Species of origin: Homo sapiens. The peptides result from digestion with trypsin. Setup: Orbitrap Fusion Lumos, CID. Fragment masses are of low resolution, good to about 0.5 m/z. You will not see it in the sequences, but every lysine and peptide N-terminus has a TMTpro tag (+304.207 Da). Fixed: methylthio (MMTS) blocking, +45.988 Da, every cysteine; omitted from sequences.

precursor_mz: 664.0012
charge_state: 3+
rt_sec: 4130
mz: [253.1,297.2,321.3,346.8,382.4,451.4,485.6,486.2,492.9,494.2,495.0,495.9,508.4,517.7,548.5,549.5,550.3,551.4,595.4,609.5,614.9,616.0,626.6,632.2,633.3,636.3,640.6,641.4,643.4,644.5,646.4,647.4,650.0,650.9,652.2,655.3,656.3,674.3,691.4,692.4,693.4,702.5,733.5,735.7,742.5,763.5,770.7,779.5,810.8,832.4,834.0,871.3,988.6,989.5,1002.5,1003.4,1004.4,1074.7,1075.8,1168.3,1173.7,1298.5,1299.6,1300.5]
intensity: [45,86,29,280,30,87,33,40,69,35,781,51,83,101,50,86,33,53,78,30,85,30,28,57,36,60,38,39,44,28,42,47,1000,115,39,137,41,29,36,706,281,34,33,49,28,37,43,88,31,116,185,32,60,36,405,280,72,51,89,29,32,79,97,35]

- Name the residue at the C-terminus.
  K (lysine).

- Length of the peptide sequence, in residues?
  Number of residues: 13.

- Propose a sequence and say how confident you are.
    QCCGTLPQAPSGK: almost certain, 99%

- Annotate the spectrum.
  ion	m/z
y4++	346.8
y1	451.4
y7++	495.0
y2	508.4
y8++	551.4
y3	595.4
b9++	650.0
y4	692.4
y4 isotope	693.4
y5	763.5
y12++	779.5
b5-H2O	871.3
y7	988.6
y7 isotope	989.5
b6	1002.5
b6 isotope	1003.4
b9	1298.5

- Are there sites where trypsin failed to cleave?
  Missed sites: 0.

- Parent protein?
  Proton-coupled zinc antiporter SLC30A1 (SLC30A1, Q9Y6M5), residues 445 to 457.

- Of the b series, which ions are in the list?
  b6 and b9.

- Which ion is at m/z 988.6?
  The annotation at m/z 988.6 is y7, which stands for the last 7 residues (PQAPSGK), charge 1+.